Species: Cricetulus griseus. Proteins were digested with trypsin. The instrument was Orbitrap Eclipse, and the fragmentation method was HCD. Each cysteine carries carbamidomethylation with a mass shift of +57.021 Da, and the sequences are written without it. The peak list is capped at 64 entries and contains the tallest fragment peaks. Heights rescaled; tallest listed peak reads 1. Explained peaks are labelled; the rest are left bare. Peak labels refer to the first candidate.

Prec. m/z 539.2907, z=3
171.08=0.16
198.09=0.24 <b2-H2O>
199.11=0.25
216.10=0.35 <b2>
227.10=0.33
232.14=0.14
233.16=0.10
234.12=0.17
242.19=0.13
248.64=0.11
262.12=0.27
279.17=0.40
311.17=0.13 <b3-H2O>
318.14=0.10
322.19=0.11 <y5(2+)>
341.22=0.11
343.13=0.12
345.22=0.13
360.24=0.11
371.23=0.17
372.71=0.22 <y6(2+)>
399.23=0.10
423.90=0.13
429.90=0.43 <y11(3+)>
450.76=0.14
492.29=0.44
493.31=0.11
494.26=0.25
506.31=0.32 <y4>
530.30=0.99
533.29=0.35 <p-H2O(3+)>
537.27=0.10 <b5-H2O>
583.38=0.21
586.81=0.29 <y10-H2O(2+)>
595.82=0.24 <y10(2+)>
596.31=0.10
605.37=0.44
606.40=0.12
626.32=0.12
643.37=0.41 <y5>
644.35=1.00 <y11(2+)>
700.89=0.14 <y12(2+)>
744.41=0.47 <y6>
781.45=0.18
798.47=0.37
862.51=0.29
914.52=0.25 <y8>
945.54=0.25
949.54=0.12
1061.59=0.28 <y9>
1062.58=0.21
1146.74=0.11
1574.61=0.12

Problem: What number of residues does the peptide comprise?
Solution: 14 residues.

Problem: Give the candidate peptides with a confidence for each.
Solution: QSLPEFGITHFIAR
Confidence: confident
Other contenders: nothing close